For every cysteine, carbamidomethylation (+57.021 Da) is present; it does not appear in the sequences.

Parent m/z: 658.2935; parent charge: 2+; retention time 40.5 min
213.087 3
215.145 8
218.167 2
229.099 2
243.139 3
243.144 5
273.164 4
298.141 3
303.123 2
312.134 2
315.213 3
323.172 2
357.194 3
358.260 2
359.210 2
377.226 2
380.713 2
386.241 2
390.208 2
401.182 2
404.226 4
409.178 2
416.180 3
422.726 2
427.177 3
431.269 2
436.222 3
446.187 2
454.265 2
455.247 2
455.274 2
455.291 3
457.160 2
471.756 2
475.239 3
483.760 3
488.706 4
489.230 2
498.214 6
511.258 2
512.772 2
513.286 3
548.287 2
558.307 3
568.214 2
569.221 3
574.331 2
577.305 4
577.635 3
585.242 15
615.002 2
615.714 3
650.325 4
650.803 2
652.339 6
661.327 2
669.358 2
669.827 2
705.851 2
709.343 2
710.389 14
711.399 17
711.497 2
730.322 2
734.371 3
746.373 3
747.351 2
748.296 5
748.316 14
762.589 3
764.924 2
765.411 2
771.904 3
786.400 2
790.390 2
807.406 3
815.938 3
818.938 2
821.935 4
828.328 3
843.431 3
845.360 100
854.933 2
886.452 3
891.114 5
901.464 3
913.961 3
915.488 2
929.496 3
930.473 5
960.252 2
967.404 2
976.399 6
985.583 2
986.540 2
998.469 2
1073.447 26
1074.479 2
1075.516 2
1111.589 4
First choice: EIPMPYSCYR
ID confidence: almost certain, 99%
Mods: only the fixed ones | Chemical formula: C58H86N14O17S2 | Matched intensity: 41% | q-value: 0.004 | Residues the ladder does not order: E1-I2, C8-R10
Ion assignments: 229.099 int. PM | 243.139 b2 | 488.706 y7²⁺ | 498.214 y3 | 568.214 y4-NH3 | 585.242 y4 | 748.316 y5 | 828.328 y6-NH3 | 845.360 y6 | 976.399 y7 | 1073.447 y8

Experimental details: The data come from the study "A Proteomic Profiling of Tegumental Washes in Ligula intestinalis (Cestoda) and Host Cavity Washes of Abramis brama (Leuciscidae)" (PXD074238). Experimental condition: extract: PBS wash with protease inhibitors. Enzyme used for proteolysis: trypsin. Mass spectrometer used: timsTOF Pro.